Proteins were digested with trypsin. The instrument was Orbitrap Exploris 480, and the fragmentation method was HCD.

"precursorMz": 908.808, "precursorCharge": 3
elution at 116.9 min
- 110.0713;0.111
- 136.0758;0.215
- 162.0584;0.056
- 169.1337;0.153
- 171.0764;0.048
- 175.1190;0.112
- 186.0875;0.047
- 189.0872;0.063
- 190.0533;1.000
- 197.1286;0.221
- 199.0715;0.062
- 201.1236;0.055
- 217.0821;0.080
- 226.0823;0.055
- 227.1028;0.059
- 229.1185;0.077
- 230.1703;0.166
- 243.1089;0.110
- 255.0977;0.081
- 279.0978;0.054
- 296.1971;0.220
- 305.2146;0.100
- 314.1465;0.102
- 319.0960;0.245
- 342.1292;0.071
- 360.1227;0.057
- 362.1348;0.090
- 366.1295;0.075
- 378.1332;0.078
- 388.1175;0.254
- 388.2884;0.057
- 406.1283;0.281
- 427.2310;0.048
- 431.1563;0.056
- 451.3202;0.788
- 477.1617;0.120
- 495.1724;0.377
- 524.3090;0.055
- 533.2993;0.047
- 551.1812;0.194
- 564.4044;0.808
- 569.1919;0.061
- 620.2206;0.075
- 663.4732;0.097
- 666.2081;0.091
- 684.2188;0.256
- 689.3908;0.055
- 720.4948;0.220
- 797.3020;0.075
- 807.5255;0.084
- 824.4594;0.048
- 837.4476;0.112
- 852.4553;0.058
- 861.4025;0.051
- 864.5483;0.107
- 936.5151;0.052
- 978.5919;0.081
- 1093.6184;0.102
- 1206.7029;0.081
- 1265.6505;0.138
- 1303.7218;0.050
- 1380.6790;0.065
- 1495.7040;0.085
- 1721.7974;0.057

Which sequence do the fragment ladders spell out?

Precursor m/z = 908.808, charge = 3+, neutral mass = 2723.402 Da.

The y-ion series, read from the C-terminus, with a start of 19.018 (water plus a proton):
y1 451.3202: +432.3024 = K(+304.21)
y2 564.4044: +113.0842 = L/I
y3 663.4732: +99.0688 = V
y4 720.4948: +57.0216 = G
y5 807.5255: +87.0307 = S
y6 864.5483: +57.0228 = G
y7 978.5919: +114.0436 = N
y8 1093.6184: +115.0265 = D
y9 1206.7029: +113.0845 = L/I
Remainder from the last y ion to MH+: 1517.71 = an unresolved gap

b fragments, read from the N-terminus, starting with one proton (1.007):
b1 190.0533: +189.0460 = M(+15.99) with the terminal +42.01
b2 319.0960: +129.0427 = E
b3 406.1283: +87.0323 = S
b4 569.1919: +163.0636 = Y
b5 684.2188: +115.0269 = D
b6 797.3020: +113.0832 = L/I

Between the cleavages of b 797.3020 and y 1206.7029, by the precursor mass: 721.41 = an unresolved gap

That gives (ac)-M(ox)ESYDL[721.41]LDNGSGVLK(tmtpro); these steps do not settle the rest. I and L are not distinguished.

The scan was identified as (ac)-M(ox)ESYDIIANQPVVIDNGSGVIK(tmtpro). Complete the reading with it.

721.41: IANQPVV, 721.412 by calculation
The whole peptide comes to 2723.401 Da, against 2723.402 measured.

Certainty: 99%
Annotated peaks:
mz,ion
136.0758,imm. Y
162.0584,a1
169.1337,PV-28 internal
186.0875,AN internal
189.0872,ES-28 internal
190.0533,b1
197.1286,PV internal
199.0715,ES-18 internal
201.1236,DI-28 internal
217.0821,ES internal
229.1185,DI internal
243.1089,NQ internal
255.0977,b2-64
279.0978,YD internal
296.1971,PVV internal
305.2146,intact tag
314.1465,ANQ internal
319.0960,b2
342.1292,b3-64
366.1295,SYD internal
378.1332,a3
388.1175,b3-18
406.1283,b3
427.2310,IANQ internal
451.3202,y1
495.1724,ESYD internal
524.3090,PVVID internal
551.1812,b4-18
564.4044,y2
569.1919,b4
620.2206,b5-64
663.4732,y3
666.2081,b5-18
684.2188,b5
720.4948,y4
797.3020,b6
807.5255,y5
864.5483,y6
978.5919,y7
1093.6184,y8
1206.7029,y9